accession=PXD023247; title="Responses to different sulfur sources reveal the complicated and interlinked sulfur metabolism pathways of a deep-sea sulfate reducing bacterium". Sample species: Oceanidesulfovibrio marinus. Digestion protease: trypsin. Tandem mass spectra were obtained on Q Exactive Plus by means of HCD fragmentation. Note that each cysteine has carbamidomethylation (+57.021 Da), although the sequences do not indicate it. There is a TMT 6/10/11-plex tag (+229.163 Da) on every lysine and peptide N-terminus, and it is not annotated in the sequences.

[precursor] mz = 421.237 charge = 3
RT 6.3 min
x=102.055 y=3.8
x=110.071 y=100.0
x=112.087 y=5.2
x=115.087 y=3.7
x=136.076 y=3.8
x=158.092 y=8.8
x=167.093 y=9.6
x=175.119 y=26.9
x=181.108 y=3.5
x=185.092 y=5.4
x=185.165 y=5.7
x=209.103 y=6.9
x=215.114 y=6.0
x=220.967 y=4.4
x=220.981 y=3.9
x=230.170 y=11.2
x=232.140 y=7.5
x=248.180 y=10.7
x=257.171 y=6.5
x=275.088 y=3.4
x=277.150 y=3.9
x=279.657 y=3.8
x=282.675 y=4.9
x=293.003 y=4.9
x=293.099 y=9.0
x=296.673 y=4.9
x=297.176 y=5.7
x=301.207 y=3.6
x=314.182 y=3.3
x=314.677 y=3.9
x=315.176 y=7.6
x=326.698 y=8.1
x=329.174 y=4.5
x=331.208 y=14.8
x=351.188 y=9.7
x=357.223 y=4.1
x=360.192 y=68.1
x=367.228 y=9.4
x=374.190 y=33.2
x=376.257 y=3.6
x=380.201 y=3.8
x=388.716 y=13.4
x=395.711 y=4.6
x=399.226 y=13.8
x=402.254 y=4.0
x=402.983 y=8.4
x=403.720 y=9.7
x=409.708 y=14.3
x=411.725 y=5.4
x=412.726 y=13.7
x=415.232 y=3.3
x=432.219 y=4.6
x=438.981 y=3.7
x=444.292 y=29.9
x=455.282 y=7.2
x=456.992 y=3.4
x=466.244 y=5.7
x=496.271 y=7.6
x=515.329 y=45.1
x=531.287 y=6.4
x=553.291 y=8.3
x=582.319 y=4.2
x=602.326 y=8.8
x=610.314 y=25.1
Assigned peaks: 175.119 = y1 +R, 232.140 = y2 +G, 331.208 = y3 +V, 444.292 = y4 +L, 515.329 = y5 +A, 326.698 = y6^2 +H, 367.228 = b1 +H, 496.271 = b2 +E, 553.291 = b3 +G, 277.150 = b3^2, 610.314 = b4 +G, 374.190 = b5^2 +H, 409.708 = b6^2 +A, 158.092 = y1-17, 215.114 = y2-17, 314.182 = y3-17, 582.319 = a4, 415.232 = precursor-18^3, 181.108 = internal HA-28, 209.103 = internal HA, 102.055 = Imm-E, 110.071 = Imm-H, 112.087 = Imm-R-17, 230.170 = tag ion
Candidates:
* HEGGHALVGR [almost certain]
PTMs: only the fixed ones
Molecular formula: C51[13C]4H89N18[15N]O15
Calculated mass: 1260.6890 Da
Bonds covered: 9 of 9
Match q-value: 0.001
Protein match: ATP-dependent zinc metalloprotease FtsH (ftsH, A0ABX6NET4)
Taxon: Oceanidesulfovibrio marinus
Neutral mass: 1260.689 Da
Residues the ladder does not order: none